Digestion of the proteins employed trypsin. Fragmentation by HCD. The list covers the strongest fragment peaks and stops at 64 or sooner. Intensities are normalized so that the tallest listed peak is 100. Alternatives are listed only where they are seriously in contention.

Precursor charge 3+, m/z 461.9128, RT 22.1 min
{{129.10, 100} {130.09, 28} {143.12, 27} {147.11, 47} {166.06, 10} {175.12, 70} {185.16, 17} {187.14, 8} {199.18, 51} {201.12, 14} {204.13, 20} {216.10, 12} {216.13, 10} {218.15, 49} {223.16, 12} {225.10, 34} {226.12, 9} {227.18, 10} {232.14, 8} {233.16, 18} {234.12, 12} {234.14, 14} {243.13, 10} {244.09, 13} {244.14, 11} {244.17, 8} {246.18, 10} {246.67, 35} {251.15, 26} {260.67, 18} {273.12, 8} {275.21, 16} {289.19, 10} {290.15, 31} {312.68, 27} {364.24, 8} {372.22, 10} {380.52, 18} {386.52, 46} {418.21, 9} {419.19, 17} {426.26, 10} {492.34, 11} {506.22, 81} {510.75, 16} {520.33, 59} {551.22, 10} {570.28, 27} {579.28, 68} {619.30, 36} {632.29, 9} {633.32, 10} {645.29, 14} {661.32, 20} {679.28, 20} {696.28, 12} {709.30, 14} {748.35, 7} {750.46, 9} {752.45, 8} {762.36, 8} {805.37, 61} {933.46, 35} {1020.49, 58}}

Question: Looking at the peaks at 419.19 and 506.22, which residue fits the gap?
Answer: Subtraction gives 87.03, which matches the residue mass of serine (S) (87.03).

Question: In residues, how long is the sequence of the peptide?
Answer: 12 residues.

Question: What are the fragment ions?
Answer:
m/z 175.12: y1
m/z 199.18: a2
m/z 227.18: b2
m/z 273.12: y2-NH3
m/z 290.15: y2
m/z 364.24: b3
m/z 386.52: y10+++
m/z 419.19: y3
m/z 506.22: y4
m/z 510.75: y9++
m/z 570.28: y10-H2O++
m/z 579.28: y10++
m/z 619.30: y5
m/z 748.35: y6
m/z 805.37: y7
m/z 933.46: y8
m/z 1020.49: y9

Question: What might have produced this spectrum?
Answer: ILHSKGELSEDR, 99%